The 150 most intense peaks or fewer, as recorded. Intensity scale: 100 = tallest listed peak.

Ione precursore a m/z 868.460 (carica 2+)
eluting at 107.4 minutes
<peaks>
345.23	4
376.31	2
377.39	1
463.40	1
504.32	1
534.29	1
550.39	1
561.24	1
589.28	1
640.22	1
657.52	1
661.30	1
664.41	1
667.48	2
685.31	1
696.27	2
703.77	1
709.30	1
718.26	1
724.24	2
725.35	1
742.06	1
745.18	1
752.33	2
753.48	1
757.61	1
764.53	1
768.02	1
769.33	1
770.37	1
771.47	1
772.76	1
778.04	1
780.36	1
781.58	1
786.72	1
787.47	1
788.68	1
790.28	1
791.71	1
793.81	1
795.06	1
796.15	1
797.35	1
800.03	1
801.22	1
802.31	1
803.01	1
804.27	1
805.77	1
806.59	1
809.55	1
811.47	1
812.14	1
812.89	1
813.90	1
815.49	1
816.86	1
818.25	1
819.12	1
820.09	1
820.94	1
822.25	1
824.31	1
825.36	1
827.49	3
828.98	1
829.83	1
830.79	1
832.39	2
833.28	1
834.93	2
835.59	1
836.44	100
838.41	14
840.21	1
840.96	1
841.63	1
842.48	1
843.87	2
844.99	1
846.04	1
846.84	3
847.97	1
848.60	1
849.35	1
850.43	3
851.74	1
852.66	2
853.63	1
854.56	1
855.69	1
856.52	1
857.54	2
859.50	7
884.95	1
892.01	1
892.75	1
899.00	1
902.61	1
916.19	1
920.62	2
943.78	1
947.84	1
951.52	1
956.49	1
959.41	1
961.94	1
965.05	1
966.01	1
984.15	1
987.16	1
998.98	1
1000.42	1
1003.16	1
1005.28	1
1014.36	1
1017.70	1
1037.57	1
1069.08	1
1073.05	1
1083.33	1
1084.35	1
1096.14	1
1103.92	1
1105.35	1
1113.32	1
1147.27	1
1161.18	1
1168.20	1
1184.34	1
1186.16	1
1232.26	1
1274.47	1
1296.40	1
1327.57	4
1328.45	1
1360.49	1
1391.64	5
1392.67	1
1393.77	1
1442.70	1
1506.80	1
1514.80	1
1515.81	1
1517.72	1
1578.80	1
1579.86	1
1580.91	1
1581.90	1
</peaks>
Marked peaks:
1391.64: y9
696.27: y9++
345.23: b1
859.50: precursor-H2O++
1392.67: y9 isotope
Call: [+229.1629]-DPFYM[+15.9949]GLYQK[+229.1629]
ID confidence: probable, 90%
Chemical formula: C76[13C]8H124N14[15N]2O21S | Theoretical neutral mass: 1734.9057 Da | Backbone bonds with an ion: 1 of 9 | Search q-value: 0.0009 | From protein: NAD-dependent malic enzyme, mitochondrial (ME2, P23368) | Observed mass: 1734.905 Da | Order taken from the database: P2-K10

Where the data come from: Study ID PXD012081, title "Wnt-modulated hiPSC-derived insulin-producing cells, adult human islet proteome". Sample origin: Homo sapiens. The proteins underwent trypsin digestion. The peptide ions were fragmented by CID; the mass spectrometer was Orbitrap Fusion. MS2 resolution: low (0.5 m/z tolerance).